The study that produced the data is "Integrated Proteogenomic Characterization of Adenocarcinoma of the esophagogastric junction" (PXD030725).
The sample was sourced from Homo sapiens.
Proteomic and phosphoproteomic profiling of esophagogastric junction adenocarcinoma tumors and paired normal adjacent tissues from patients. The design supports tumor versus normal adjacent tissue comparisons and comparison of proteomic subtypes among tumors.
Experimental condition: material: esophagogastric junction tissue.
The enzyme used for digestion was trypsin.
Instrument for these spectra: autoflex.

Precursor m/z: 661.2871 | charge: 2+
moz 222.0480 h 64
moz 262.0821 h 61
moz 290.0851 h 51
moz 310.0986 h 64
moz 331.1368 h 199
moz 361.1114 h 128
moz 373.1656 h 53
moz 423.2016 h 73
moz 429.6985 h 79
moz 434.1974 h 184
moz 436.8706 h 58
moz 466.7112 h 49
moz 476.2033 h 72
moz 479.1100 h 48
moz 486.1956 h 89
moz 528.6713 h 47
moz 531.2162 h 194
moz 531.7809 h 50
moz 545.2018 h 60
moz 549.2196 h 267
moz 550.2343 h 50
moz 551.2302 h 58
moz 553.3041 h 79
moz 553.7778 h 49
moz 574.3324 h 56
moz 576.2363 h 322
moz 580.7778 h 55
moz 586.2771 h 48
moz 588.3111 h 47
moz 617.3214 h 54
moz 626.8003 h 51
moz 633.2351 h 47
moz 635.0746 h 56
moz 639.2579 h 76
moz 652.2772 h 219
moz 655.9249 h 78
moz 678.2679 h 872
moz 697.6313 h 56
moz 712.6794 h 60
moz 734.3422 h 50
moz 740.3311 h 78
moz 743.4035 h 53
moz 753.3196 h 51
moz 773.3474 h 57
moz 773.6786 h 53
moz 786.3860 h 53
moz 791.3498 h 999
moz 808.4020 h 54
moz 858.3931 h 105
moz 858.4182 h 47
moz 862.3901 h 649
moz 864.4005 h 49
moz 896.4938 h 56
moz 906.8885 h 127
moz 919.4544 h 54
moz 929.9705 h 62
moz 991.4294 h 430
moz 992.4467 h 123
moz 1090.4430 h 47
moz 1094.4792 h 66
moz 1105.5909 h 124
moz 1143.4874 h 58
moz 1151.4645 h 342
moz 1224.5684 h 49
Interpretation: GIC(cam)EALEDSDGR, almost certain
Mods: carbamidomethylation on C3
Precursor error: -1.5 ppm
Bonds covered: 8 of 11
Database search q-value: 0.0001
Protein: Matrilin-2 (MATN2, O00339)
Precursor neutral mass: 1320.560 Da
Ions assigned: 434.1974: y4, 531.2162: b5, 549.2196: y5, 576.2363: y10 2+, 652.2772: precursor-H2O 2+, 678.2679: y6, 773.3474: b7, 791.3498: y7, 862.3901: y8, 991.4294: y9, 1090.4430: b10, 1151.4645: y10